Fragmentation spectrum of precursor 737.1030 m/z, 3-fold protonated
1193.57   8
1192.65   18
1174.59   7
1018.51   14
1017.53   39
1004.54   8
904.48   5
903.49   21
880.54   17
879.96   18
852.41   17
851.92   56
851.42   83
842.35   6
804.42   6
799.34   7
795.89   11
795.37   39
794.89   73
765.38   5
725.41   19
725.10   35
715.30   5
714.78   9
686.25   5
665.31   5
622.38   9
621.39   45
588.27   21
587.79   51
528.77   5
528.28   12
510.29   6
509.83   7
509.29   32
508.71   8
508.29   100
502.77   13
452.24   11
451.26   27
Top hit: (+304.21)-EVTVAVTSTPN(+0.98)AILGK(+304.21) - 85%; or anything else - 15%
PTMs: a TMTpro tag on the N-terminus, deamidation on N11 and a TMTpro tag on K16
Chemical formula: C86[13C]14H171N19[15N]4O31
Monoisotopic mass: 2208.2862 Da
Precursor mass error: +0.4 ppm
Explained intensity: 62%
Cleavages seen: 7 of 15
Protein match: Protein-glutamine gamma-glutamyltransferase 4 (TGM4, A0A5F8AHV0)
Taxon: Macaca mulatta
Labelled peaks: 451.26: y1 | 452.24: y1 iso1 | 502.77: b7^2 | 508.29: y2 | 587.79: b9-H2O^2 | 621.39: y3 | 622.38: y3 iso1 | 715.30: b4-H2O | 794.89: b13^2 | 804.42: b5 | 842.35: b14-H2O^2 | 851.42: b14^2 | 903.49: b6 | 904.48: b6 iso1 | 1004.54: b7 | 1017.53: y7 | 1018.51: y7 iso1 | 1174.59: b9-H2O | 1192.65: b9 | 1193.57: b9 iso1

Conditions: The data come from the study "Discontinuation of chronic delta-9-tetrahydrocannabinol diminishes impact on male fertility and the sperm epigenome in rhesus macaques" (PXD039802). The sample analysed here came from Macaca mulatta. Conditions of this sample: run type: fraction series; material: seminal fluid; mixed conditions: pre-THC, moderate THC, heavy THC and post-discontinuation samples plus pooled reference. The proteins underwent trypsin digestion. Acquired on Orbitrap Fusion. Expect fragment mass errors of up to 0.5 m/z.